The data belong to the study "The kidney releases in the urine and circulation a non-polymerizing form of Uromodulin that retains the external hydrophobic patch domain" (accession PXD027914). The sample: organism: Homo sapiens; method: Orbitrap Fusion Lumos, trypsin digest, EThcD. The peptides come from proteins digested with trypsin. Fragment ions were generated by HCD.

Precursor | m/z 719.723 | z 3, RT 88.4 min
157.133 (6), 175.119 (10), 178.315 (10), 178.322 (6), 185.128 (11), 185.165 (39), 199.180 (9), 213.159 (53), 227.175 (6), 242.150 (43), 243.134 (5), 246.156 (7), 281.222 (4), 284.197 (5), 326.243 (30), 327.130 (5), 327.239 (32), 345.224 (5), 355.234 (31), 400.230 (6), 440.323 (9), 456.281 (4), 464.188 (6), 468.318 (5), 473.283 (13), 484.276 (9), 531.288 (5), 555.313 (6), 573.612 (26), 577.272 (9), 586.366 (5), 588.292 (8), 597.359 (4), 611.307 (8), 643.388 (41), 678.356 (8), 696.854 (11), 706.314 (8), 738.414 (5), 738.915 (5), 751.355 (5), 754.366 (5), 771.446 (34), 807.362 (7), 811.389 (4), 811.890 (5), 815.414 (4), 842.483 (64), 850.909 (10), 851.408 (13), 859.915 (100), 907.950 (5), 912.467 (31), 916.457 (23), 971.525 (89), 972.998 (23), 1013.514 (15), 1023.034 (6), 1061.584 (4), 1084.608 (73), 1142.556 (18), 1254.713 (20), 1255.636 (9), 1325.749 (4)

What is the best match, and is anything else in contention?
1) IVILPNDHLETPHFEVQR: 99%

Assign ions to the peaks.
| m/z | ion |
|---|---|
| 175.119 | y(1) |
| 185.165 | a(2) |
| 213.159 | b(2) |
| 326.243 | b(3) |
| 327.130 | PND internal |
| 464.188 | PNDH internal |
| 531.288 | y(4) |
| 577.272 | PNDHL internal |
| 611.307 | y(15)^3 |
| 678.356 | y(5) |
| 696.854 | y(11)^2 |
| 706.314 | PNDHLE internal |
| 754.366 | y(12)^2 |
| 811.389 | y(13)^2 |
| 811.890 | y(13)^2 iso1 |
| 815.414 | y(6) |
| 850.909 | y(14)-H2O^2 |
| 851.408 | y(14)-NH3^2 |
| 859.915 | y(14)^2 |
| 907.950 | y(15)-NH3^2 |
| 912.467 | y(7) |
| 916.457 | y(15)^2 |
| 972.998 | y(16)^2 |
| 1013.514 | y(8) |
| 1142.556 | y(9) |
| 1255.636 | y(10) |
Another precursor seems to contribute: IAGLLEAQGIQVAR (2+), giving b(2) 185.128, b(3) 242.150, y(2) 246.156, y(3) 345.224, b(4) 355.234, b(5) 468.318, y(4) 473.283, y(5) 586.366, b(6) 597.359, y(6) 643.388, y(7) 771.446, y(8) 842.483, y(9) 971.525, y(10) 1084.608, y(12) 1254.713, y(13) 1325.749